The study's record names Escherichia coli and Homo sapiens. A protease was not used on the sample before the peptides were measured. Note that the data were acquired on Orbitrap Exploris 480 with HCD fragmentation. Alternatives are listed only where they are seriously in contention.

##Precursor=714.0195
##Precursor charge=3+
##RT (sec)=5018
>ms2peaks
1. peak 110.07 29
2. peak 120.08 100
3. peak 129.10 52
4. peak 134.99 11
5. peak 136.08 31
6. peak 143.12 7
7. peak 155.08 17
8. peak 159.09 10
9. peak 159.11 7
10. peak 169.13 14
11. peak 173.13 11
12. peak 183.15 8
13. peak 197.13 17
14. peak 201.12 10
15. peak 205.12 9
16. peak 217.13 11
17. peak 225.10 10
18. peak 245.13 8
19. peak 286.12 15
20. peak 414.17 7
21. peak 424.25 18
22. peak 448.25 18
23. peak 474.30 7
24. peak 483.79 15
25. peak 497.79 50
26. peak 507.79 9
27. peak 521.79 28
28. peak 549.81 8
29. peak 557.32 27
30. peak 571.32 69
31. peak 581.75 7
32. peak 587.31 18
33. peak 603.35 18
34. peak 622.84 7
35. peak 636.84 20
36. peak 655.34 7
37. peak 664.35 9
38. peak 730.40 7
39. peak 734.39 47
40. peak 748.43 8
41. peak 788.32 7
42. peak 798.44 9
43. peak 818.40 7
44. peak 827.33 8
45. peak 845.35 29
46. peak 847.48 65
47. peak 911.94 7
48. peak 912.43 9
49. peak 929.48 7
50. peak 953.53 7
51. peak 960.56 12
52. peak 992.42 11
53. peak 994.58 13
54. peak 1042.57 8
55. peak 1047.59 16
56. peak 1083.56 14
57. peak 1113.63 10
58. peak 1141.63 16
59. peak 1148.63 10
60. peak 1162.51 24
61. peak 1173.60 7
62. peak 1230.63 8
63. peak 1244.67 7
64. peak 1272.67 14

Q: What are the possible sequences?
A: HSFGGGTGSGFTSLLMERLSV
Confidence: firm

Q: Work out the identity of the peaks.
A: imm. H at 110.07, imm. F at 120.08, y2 at 205.12, b2 at 225.10, b10-H2O^2 at 414.17, y4 at 474.30, b13-H2O^2 at 581.75, y5 at 603.35, y6 at 734.39, b9 at 788.32, b10-H2O at 827.33, b10 at 845.35, y7 at 847.48, b18^2 at 911.94, b18^2 isotope at 912.43, y8 at 960.56, b11 at 992.42, y9 at 1047.59, y10 at 1148.63, b13-H2O at 1162.51

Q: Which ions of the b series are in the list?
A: b2, b9, b10, b11 and b18.

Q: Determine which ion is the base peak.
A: At m/z 120.08 the ion is imm. F, which denotes the immonium ion of phenylalanine.